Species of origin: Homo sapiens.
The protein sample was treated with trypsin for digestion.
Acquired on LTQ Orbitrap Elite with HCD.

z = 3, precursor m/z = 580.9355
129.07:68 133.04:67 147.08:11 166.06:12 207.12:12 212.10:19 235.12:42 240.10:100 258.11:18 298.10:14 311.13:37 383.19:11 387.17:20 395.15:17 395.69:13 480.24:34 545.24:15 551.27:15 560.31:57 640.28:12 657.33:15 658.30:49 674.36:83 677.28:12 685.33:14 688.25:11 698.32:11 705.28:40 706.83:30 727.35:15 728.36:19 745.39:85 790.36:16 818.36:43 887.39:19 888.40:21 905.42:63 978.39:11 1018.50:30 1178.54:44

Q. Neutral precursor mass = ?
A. It is 1739.785 Da, since (m/z − 1.00728) × 3 gives that value.

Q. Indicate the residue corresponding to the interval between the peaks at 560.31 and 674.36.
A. Taking the difference yields 114.05, in agreement with asparagine (N), residue mass 114.04.

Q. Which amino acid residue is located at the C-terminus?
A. V = valine.

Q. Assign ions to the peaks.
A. y5 (560.31), y6 (674.36), y7 (745.39), y8 (905.42), y9 (1018.50), y10 (1178.54), y11(2+) (658.30), y12(2+) (706.83), b2 (258.11), y6-NH3 (657.33), y7-NH3 (728.36), y8-NH3 (888.40), y12-NH3(2+) (698.32), b2-H2O (240.10), b3-H2O (311.13), b5-H2O (545.24), b6-H2O (705.28), b7-H2O (818.36), b8-H2O (978.39), internal-PH-CO (207.12), internal-PH (235.12), internal-HC(cam) (298.10), internal-PHC(cam) (395.15), C(cam) immonium (133.04)

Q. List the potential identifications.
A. EQAPHC(cam)IC(cam)ANGRQTV - 99%

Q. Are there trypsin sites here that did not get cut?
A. The chain stayed uncut after R12, which makes 1.

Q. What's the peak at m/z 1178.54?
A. At m/z 1178.54 the ion is y10, which denotes the last 10 residues (CICANGRQTV), charge 1+.

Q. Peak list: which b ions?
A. b2.

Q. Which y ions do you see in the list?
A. y5, y6, y7, y8, y9, y10, y11 and y12.